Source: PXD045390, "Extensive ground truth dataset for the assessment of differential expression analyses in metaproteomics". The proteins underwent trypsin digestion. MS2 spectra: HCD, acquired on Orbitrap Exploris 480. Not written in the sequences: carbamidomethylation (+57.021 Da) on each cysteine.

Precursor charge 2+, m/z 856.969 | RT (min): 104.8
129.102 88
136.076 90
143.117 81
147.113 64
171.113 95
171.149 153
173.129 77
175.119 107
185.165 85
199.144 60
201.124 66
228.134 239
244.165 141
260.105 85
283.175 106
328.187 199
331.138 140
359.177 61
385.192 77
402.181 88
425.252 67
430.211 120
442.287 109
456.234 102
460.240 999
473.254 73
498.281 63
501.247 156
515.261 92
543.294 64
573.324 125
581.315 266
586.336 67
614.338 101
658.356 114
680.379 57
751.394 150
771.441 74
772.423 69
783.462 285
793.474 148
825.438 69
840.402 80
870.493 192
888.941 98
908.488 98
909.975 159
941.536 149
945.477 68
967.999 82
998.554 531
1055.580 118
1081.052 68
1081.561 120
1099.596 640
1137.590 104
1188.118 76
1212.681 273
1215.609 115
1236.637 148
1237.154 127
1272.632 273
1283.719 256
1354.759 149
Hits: {"AVGMAALTGASPLLPSEK": "99%"}
Formula: C75H129N19O24S
Monoisotopic mass: 1711.9179 Da
Intensity explained: 52%
Bond coverage: 13 of 17
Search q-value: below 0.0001
Order not fixed by the main ion series: A1-V2, P12-L13, P15-E17
Assignments: 129.102 (y1-H2O); 143.117 (a2); 147.113 (y1); 171.113 (b2); 228.134 (b3); 260.105 (internal GMA); 359.177 (b4); 430.211 (b5); 460.240 (y4); 473.254 (a6); 501.247 (b6); 573.324 (y5); 586.336 (a7); 614.338 (b7); 783.462 (y7); 825.438 (b10-H2O); 870.493 (y8); 941.536 (y9); 998.554 (y10); 1099.596 (y11); 1212.681 (y12); 1283.719 (y13); 1354.759 (y14)
Probable second peptide in the scan: VLDIGCGGGLLSEPVAR (2+), giving 175.119 (y1); 328.187 (b3); 658.356 (y6); 771.441 (y7); 1055.580 (y11); 1215.609 (y12); 1272.632 (y13)